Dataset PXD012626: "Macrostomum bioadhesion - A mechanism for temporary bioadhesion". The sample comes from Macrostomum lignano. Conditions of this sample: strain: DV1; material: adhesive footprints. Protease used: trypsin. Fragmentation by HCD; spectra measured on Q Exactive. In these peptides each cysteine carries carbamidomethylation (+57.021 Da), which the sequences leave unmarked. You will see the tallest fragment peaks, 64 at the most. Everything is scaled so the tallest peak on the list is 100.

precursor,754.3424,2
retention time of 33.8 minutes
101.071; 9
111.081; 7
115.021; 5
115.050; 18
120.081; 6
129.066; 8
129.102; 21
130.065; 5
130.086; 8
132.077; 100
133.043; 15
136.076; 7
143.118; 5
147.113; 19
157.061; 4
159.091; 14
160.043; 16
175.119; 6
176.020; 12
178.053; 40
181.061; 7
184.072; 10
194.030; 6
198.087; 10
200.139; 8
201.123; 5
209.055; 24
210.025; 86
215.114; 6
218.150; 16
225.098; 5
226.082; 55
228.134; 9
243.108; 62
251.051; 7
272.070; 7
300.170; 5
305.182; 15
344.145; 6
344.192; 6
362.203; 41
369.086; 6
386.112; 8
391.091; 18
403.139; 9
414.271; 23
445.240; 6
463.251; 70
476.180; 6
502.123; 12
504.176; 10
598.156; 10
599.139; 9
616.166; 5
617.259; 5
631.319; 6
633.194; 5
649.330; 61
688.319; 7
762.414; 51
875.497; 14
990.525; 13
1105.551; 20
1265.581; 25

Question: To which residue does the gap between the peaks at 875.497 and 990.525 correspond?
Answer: Observed difference: 115.028. Matching residue: aspartate (D). Residue mass: 115.027.

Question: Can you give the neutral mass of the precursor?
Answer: Applying (m/z − 1.00728) × 2 yields 1506.670 Da.

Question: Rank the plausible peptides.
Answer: NQCDDILWTGSAK (near certain, 99%)

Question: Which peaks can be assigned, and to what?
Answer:
147.113: y1
218.150: y2
305.182: y3
362.203: y4
463.251: y5
649.330: y6
762.414: y7
875.497: y8
990.525: y9
1105.551: y10
1265.581: y11
243.108: b2
403.139: b3
633.194: b5
129.102: y1-H2O
130.086: y1-NH3
200.139: y2-H2O
201.123: y2-NH3
344.192: y4-H2O
445.240: y5-H2O
631.319: y6-H2O
688.319: y12-H2O^2+
225.098: b2-H2O
226.082: b2-NH3
386.112: b3-NH3
616.166: b5-NH3
215.114: a2
300.170: internal LW
344.145: internal DDI
391.091: internal CDD
504.176: internal CDDI
101.071: Imm-Q
133.043: Imm-C(cam)
159.091: Imm-W

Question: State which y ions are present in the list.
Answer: y1, y2, y3, y4, y5, y6, y7, y8, y9, y10 and y11.